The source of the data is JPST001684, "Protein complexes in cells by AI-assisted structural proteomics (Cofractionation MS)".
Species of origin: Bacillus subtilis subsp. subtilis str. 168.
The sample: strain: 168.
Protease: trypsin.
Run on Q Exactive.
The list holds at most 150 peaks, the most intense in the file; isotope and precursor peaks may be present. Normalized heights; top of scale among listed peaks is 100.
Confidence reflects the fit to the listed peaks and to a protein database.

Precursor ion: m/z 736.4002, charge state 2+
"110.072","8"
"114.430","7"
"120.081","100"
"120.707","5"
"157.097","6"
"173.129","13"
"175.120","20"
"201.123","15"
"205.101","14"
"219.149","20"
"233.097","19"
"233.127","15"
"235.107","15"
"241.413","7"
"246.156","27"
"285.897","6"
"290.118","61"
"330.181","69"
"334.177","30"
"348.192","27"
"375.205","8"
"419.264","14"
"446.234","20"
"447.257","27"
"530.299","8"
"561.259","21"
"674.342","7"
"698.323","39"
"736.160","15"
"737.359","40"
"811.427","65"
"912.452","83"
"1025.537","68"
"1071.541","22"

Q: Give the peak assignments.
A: 175.120: y1 +R, 246.156: y2 +A, 375.205: y3 +E, 446.234: y4 +A, 561.259: y5 +D, 698.323: y6 +H, 912.452: y8 +TI, 1025.537: y9 +I, 201.123: b2 +IS, 348.192: b3 +F, 447.257: b4 +V, 330.181: b3-H2O, 173.129: a2, 419.264: a4, 235.107: internal-SF, 334.177: internal-SFV, 110.072: immonium H, 120.081: immonium F

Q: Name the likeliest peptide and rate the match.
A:
- ISFVITIHDAEAR, probability 99%